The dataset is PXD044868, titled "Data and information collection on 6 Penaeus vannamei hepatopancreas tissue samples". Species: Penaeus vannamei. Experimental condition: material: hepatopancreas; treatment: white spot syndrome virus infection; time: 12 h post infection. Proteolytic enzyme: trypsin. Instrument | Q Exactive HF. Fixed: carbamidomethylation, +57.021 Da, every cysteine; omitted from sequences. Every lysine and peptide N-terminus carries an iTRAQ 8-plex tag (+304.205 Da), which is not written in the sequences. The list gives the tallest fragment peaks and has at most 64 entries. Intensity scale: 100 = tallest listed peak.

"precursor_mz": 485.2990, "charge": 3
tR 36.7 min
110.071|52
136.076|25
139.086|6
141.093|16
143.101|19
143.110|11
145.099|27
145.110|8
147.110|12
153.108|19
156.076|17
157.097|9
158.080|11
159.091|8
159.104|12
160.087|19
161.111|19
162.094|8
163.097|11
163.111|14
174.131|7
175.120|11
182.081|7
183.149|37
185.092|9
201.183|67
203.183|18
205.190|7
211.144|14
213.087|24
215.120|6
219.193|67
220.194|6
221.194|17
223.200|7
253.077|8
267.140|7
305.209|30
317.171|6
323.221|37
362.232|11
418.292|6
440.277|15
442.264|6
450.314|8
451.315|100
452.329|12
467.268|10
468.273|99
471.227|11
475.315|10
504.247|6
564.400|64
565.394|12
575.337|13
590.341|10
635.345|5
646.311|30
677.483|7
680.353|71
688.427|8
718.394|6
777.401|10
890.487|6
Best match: YPDPIIK, confident
Mods: only the fixed ones; Calculated mass: 1452.8802 Da; Precursor error: -3.4 ppm; Share of listed intensity explained: 34%; Measured neutral mass: 1452.875 Da
Peak identities: 136.076 [Y immonium]; 305.209 [intact tag]; 440.277 [a(1)]; 451.315 [y(1)]; 468.273 [b(1)]; 564.400 [y(2)]; 677.483 [y(3)]; 680.353 [b(3)]; 777.401 [b(4)]; 890.487 [b(5)]